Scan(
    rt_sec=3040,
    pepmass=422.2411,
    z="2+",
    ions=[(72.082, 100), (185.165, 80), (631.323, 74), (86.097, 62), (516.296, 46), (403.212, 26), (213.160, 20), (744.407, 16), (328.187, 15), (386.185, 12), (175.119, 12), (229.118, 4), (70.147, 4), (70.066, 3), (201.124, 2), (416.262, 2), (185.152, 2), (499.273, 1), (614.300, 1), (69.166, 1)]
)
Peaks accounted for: 70.066 is imm. P | 72.082 is imm. V | 86.097 is imm. L/I | 175.119 is y_1 | 185.165 is a_2 | 201.124 is internal-LD-28 | 213.160 is b_2 | 229.118 is internal-LD | 328.187 is b_3 | 386.185 is y_3-17 | 403.212 is y_3 | 499.273 is y_4-17 | 516.296 is y_4 | 614.300 is y_5-17 | 631.323 is y_5 | 744.407 is y_6
Possible sequences:
* VLDLPMR: 0.99
Precursor error: -0.9 ppm | Share of listed intensity explained: 98% | Source protein: Transcriptional regulator, LysR family (Pden_3972, A1B944) | Position in protein: 137-143 | Residues the ladder does not order: P5-M6

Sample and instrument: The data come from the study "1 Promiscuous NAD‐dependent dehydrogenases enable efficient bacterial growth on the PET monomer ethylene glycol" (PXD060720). Sample from Paracoccus denitrificans SD1. Peptides were generated by digestion with trypsin. Spectra were acquired by HCD fragmentation; the instrument was Orbitrap Exploris 480.